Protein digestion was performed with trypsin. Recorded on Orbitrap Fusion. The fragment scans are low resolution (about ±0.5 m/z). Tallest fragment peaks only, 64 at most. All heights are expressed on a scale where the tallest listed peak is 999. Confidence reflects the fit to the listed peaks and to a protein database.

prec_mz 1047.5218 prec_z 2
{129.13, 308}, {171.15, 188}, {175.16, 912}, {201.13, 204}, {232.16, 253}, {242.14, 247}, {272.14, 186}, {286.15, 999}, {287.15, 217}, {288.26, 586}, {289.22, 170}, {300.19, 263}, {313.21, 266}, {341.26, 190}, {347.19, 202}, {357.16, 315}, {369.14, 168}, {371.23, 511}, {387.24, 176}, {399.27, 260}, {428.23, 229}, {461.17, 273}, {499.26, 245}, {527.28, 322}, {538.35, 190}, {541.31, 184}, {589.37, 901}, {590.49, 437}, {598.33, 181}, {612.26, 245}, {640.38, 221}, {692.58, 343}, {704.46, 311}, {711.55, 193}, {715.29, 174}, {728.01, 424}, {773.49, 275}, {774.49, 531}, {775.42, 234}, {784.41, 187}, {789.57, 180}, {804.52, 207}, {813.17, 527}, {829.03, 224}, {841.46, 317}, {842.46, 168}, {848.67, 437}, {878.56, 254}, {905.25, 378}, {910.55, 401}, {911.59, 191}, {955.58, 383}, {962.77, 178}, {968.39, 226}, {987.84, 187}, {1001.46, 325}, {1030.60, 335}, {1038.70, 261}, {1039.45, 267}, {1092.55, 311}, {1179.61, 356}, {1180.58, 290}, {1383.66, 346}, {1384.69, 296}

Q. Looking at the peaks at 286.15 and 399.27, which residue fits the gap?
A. Peak-to-peak difference 113.12; matches leucine or isoleucine (L/I), residue mass 113.08.

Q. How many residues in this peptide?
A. Residue count: 20.

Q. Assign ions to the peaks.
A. 175.16 -> y1; 288.26 -> y2; 589.37 -> y5; 704.46 -> y6; 841.46 -> y7; 955.58 -> y8; 1092.55 -> y9; 1179.61 -> y10; 1383.66 -> y12; 692.58 -> y12++; 728.01 -> y13++; 784.41 -> y14++; 813.17 -> y15++; 848.67 -> y16++; 905.25 -> y17++; 962.77 -> y18++; 171.15 -> b2; 286.15 -> b3; 399.27 -> b4; 527.28 -> b6; 640.38 -> b7; 711.55 -> b8; 371.23 -> a4; 499.26 -> a6; 1038.70 -> parent-H2O++; 590.49 -> y5 isotope; 842.46 -> y7 isotope; 1180.58 -> y10 isotope; 1384.69 -> y12 isotope

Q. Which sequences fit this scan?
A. VADIAGLAGFSHNHDATEIR
Assignment confidence: 0.99
Next best: nothing close

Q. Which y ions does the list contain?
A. y1, y2, y5, y6, y7, y8, y9, y10, y12, y13, y14, y15, y16, y17 and y18.